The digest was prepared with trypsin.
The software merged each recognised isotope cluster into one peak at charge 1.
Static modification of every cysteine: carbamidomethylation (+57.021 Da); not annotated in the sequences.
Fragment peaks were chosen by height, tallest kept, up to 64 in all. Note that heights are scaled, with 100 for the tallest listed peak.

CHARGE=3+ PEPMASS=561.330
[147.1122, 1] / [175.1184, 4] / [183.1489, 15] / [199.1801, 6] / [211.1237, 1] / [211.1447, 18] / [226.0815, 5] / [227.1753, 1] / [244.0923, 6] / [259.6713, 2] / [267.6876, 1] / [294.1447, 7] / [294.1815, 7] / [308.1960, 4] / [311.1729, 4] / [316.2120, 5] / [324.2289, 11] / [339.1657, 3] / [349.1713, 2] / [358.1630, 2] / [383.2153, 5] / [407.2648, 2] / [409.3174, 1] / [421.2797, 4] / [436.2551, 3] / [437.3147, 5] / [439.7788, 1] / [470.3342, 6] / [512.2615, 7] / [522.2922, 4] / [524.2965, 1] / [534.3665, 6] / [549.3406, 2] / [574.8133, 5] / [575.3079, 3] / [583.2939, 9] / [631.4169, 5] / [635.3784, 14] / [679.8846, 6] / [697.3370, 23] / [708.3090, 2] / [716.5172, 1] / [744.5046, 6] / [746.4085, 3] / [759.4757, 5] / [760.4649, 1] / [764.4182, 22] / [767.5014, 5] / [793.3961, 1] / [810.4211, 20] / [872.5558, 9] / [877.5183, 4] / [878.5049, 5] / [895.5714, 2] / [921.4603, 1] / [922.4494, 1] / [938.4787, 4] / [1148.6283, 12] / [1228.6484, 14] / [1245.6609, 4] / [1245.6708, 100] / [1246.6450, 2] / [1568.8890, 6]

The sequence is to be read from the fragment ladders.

Since the precursor at m/z 561.330 has charge 3+, its neutral mass is 1680.968 Da.

Beginning at water plus a proton (19.018), read the y ions from the C-terminus:
y1 175.1184: +156.1006 = R
y3 383.2153: +208.0969 = a gap that may be A + H (this step gives no order)
y4 512.2615: +129.0462 = E
y5 583.2939: +71.0324 = A
y6 697.3370: +114.0431 = N
y7 810.4211: +113.0841 = L/I
y8 938.4787: +128.0576 = Q
y10 1148.6283: +210.1496 = a gap that may be L/I + P (this step gives no order)
y11 1245.6708: +97.0425 = P
y 1568.8890: +323.2182 = an unread stretch
Subtract the last y ion from the whole peptide (MH+): 113.09 = L/I

The b ladder begins at 1.007 (a proton) and is read from the N-terminus:
b2 211.1447: +210.1374 = a gap that may be L/I + P (this step gives no order)
b3 324.2289: +113.0842 = L/I
b4 437.3147: +113.0858 = L/I
b5 534.3665: +97.0518 = P
b6 631.4169: +97.0504 = P
b7 744.5046: +113.0877 = L/I
b8 872.5558: +128.0512 = Q

b 211.1447 plus y 1568.8890 differs from the neutral mass plus two protons by 97.05 = P

Reading, N- to C-terminus: LPLLPPLQLNAE[208.0969 Da]R (unresolved stretches are given as masses). L = Leu or Ile.

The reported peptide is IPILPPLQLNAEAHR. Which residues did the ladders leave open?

208.0969 Da is AH, whose residues add up to 208.096.
Whole peptide: calculated 1680.968 Da, measured 1680.968.

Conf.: high
Matched peaks: [(175.1184, "y1"), (383.2153, "y3"), (512.2615, "y4"), (583.2939, "y5"), (697.3370, "y6"), (349.1713, "y6^2"), (810.4211, "y7"), (938.4787, "y8"), (1148.6283, "y10"), (574.8133, "y10^2"), (1245.6708, "y11"), (679.8846, "y12^2"), (1568.8890, "y14"), (211.1447, "b2"), (324.2289, "b3"), (437.3147, "b4"), (534.3665, "b5"), (631.4169, "b6"), (744.5046, "b7"), (872.5558, "b8"), (793.3961, "y7-NH3"), (921.4603, "y8-NH3"), (1228.6484, "y11-NH3"), (183.1489, "a2"), (409.3174, "a4"), (199.1801, "int(IL-CO)"), (227.1753, "int(IL)"), (308.1960, "int(LPP)"), (421.2797, "int(PILP)"), (436.2551, "int(PPLQ)"), (549.3406, "int(PPLQL)")]